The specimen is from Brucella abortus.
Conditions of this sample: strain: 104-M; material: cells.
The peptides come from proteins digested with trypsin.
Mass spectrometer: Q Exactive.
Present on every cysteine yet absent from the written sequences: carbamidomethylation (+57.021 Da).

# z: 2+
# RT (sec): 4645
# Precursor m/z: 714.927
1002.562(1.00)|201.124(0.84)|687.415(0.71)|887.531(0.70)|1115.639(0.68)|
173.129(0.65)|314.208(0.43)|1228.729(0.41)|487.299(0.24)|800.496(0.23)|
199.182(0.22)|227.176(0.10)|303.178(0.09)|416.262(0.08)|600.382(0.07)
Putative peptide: SILLDSLSLALGAR
Confidence: 99%
Formula: C63H113N17O20
Bonds covered: 10 of 13
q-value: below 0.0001
Source protein: DNA repair protein RecN (recN, Q57C88)
Position in protein: 36-49
Species: Brucella abortus
Order not fixed by the main ion series: S1-I2, G12-R14
Peak labels:
a2 173.129
int(IL-CO) 199.182
b2 201.124
int(IL) 227.176
y3 303.178
b3 314.208
y4 416.262
y5 487.299
y6 600.382
y7 687.415
y8 800.496
y9 887.531
y10 1002.562
y11 1115.639
y12 1228.729